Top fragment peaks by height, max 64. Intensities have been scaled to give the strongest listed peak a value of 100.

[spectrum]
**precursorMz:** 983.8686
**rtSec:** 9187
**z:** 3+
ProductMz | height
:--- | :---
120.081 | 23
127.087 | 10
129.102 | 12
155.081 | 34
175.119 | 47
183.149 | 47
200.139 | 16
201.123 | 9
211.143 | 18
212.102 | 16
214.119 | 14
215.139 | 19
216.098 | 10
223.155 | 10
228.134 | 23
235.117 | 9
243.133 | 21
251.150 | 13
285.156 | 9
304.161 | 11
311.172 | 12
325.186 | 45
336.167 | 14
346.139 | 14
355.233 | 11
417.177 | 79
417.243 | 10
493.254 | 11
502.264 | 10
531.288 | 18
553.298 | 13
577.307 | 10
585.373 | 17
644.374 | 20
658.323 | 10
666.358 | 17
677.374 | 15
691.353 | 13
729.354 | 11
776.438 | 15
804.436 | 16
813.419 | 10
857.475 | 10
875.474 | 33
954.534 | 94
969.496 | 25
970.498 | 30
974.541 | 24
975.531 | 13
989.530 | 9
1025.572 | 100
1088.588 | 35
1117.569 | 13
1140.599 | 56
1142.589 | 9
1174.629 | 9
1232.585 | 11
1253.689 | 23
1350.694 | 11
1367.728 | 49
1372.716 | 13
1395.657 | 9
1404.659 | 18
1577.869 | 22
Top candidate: TPHIQNLAVGGVANPINLDAPNVLNLER
Assignment confidence: very strong
PTMs: none
Molecular formula: C129H213N39O40
Bond coverage: 19 of 27
Organism: Proteus mirabilis
Residues the ladder does not order: T1-H3, I4-Q5, V12-N14, P15-I16, N22-V23
Matched peaks: y1 175.12 | int(PI-CO) 183.15 | int(NL-CO) 200.14 | int(PI) 211.14 | int(NP) 212.10 | int(NV) 214.12 | int(LE-CO) 215.14 | int(HI-CO) 223.16 | int(NL) 228.13 | int(PH) 235.12 | int(LE) 243.13 | int(HI) 251.15 | int(VAN) 285.16 | y2 304.16 | int(PNV) 311.17 | int(NPI) 325.19 | b3 336.17 | y3 417.24 | int(HIQN) 493.25 | y4 531.29 | int(PINLD) 553.30 | b5 577.31 | y5 644.37 | b6 691.35 | a7 776.44 | b7 804.44 | y7 857.48 | b8 875.47 | y8 954.53 | b9 974.54 | b20-H2O^2 989.53 | y9 1025.57 | b11 1088.59 | y10 1140.60 | y11 1253.69 | y12-NH3 1350.69 | y12 1367.73 | y14 1577.87

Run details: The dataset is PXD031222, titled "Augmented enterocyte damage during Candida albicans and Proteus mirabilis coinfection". The study covers Candida albicans and Proteus mirabilis HI4320. Sample conditions: strain: HI4320; medium: KBM cell culture medium; treatment: none (unconditioned medium); time: 5 h. Enzyme: trypsin. The instrument was Q Exactive HF.